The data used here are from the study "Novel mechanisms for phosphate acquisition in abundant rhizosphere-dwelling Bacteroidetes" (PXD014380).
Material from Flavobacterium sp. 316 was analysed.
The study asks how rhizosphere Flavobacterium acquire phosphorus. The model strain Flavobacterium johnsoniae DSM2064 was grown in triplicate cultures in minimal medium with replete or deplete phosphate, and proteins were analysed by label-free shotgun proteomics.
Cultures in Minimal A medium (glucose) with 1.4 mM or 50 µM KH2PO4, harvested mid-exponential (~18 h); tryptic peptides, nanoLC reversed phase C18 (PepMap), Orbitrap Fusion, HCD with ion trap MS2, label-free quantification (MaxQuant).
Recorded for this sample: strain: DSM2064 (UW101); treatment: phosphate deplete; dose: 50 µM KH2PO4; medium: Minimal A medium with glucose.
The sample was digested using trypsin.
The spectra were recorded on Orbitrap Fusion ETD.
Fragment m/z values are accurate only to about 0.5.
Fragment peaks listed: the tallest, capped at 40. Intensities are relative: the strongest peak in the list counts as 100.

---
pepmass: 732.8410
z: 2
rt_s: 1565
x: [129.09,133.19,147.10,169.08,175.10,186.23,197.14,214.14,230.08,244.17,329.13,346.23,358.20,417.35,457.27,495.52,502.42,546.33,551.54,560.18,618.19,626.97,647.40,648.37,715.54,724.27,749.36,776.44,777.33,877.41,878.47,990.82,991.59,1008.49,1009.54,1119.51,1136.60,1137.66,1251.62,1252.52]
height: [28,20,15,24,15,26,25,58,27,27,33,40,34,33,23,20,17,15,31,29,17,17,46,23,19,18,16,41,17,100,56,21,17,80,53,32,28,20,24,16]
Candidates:
1) VNDQMTETERNK: almost certain
Formula: C57H97N19O24S; Calculated mass: 1463.6675 Da; Backbone bonds with an ion: 9 of 11; Protein: Dipeptidyl-peptidase (NU08_3140, A0A444VWJ3); Position in protein: 138-149; Precursor neutral mass: 1463.667 Da; Order taken from the database: V1-N2, R10-N11
Fragment ions:
y7 877.41
y8 1008.49
b2 214.14
y7 iso1 878.47
y8 iso1 1009.54
y5 647.40
y6 776.44
y3 417.35
b3 329.13
y9-NH3 1119.51
y1-H2O 129.09
y9 1136.60
y2-NH3 244.17
a2 186.23
b2-NH3 197.14
y10 1251.62
y5 iso1 648.37
b4 457.27
y9 iso1 1137.66
y6 iso1 777.33
y10 iso1 1252.52
y1 147.10
y4 546.33